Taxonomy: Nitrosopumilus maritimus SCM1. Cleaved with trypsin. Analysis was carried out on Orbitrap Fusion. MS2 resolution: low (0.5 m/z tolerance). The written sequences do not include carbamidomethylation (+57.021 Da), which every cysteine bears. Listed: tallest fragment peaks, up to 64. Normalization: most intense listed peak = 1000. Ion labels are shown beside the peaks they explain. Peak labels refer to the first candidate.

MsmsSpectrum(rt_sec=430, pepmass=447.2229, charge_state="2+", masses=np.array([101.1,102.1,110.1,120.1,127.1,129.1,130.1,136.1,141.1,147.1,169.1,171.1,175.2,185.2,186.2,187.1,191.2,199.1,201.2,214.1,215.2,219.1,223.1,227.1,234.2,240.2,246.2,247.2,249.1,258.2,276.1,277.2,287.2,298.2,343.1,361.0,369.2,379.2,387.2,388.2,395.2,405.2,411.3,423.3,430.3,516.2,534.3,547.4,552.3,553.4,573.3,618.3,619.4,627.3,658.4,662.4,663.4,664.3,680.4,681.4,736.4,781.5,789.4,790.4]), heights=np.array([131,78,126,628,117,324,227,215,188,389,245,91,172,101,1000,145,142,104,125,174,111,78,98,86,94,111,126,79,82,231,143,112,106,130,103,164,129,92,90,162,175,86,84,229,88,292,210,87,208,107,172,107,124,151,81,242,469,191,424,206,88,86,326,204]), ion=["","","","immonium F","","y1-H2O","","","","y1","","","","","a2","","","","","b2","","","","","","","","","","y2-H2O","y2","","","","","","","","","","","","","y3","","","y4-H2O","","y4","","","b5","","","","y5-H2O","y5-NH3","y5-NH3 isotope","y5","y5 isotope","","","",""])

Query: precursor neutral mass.
892.431 Da [(m/z − 1.00728) × 2].

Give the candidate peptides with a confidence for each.
NVQEFEK (secure)

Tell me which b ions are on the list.
b2 and b5.